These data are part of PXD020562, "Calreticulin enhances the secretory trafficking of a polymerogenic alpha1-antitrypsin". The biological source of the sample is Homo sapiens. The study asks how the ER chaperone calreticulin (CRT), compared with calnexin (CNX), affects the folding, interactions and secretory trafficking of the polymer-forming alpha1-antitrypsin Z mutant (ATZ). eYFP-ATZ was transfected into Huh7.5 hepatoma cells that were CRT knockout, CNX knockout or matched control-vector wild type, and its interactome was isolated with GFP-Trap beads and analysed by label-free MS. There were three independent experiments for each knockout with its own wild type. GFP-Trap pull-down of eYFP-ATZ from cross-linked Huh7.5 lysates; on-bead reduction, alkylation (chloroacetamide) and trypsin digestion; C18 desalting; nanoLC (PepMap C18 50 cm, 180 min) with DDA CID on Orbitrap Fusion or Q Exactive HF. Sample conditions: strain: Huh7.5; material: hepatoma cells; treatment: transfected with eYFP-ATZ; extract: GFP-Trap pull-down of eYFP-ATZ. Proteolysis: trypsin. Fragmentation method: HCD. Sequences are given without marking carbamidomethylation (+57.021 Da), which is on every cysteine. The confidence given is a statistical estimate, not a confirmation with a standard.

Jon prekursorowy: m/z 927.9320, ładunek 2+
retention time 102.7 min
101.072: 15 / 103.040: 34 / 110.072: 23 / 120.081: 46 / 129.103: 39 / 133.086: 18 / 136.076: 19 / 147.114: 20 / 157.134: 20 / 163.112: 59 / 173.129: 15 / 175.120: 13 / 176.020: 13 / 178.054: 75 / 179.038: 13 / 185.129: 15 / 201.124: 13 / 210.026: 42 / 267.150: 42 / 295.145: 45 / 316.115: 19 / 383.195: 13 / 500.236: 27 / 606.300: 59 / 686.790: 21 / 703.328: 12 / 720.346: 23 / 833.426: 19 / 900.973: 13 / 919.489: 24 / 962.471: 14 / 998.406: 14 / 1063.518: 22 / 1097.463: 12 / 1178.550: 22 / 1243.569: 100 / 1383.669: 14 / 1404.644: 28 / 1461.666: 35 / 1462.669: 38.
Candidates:
* FFVGPEDTEINPGNYR	0.99
Mods: none
Chemical formula: C84H119N21O27
Mass error: -4.8 ppm
Explained intensity: 40%
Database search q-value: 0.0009
Observed mass: 1853.849 Da
Explained peaks:
120.08  Imm-F
136.08  Imm-Y
175.12  y1
267.15  a2
295.15  b2
383.20  VGPE internal
606.30  y5
720.35  y6
833.43  y7
962.47  y8
1063.52  y9
1178.55  y10
1404.64  y12
1461.67  y13
1462.67  y13 M+1